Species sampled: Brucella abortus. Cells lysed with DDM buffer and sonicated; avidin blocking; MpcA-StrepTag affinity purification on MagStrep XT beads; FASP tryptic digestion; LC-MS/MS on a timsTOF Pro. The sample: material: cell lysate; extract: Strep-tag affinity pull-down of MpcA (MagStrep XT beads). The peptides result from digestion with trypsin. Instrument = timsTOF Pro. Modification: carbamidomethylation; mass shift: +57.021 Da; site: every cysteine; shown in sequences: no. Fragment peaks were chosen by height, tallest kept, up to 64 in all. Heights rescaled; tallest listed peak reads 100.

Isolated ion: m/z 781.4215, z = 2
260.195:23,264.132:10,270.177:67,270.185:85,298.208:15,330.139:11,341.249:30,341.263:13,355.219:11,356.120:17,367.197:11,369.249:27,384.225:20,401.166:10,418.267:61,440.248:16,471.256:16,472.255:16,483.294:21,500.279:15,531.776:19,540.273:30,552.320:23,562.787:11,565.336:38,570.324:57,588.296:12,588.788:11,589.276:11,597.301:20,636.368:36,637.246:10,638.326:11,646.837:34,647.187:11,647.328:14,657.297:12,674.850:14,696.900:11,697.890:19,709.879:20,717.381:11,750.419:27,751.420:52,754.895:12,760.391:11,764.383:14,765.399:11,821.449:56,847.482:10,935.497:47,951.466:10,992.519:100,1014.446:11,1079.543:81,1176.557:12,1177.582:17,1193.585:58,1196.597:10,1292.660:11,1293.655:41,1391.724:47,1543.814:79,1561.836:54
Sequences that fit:
  AVVVNSGNANAFTGLK, 0.99
Elemental formula: C68H112N20O22; Calculated mass: 1560.8260 Da; Matched intensity: 58%; Bond coverage: 12 of 15; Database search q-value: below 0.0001; Precursor neutral mass: 1560.828 Da; Order taken from the database: A1-V2, T13-G14, L15-K16
Peak assignments: 260.195: y2; 418.267: y4; 565.336: y5; 636.368: y6; 750.419: y7; 821.449: y8; 935.497: y9; 992.519: y10; 1079.543: y11; 540.273: y11 2+; 1193.585: y12; 597.301: y12 2+; 1292.660: y13; 646.837: y13 2+; 1391.724: y14; 270.185: b3; 369.249: b4; 483.294: b5; 570.324: b6; 1176.557: y12-NH3; 588.296: y12-H2O 2+; 588.788: y12-NH3 2+; 638.326: y13-NH3 2+; 552.320: b6-H2O; 1561.836: precursor; 330.139: int(SGNA)